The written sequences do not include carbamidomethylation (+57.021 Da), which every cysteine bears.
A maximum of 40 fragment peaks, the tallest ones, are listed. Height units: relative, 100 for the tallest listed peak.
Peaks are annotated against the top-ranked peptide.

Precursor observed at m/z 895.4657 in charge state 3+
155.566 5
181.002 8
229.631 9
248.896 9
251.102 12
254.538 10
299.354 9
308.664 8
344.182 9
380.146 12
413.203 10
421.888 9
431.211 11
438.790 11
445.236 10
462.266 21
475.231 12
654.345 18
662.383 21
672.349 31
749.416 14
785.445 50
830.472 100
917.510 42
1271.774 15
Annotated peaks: 462.266 y4, 662.383 y6, 830.472 y8, 917.510 y9, 431.211 b4, 672.349 b6, 785.445 b7, 445.236 y4-NH3, 413.203 b4-H2O, 654.345 b6-H2O, 344.182 internal TEI
Call: VTTEIQLPSQSPVEEQSPASLSSLR picked at isotope +1
P(correct): 0.90
Alternative assignments: -
Formula: C114H191N31O43; Theoretical neutral mass: 2682.3712 Da; Explained intensity: 69%; Cleavages seen: 7 of 24; Protein's organism: Homo sapiens; Neutral mass: 2683.375 Da (M+1 peak)

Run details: Sampled organism(s): Homo sapiens. Protease: trypsin. The fragments were produced by HCD.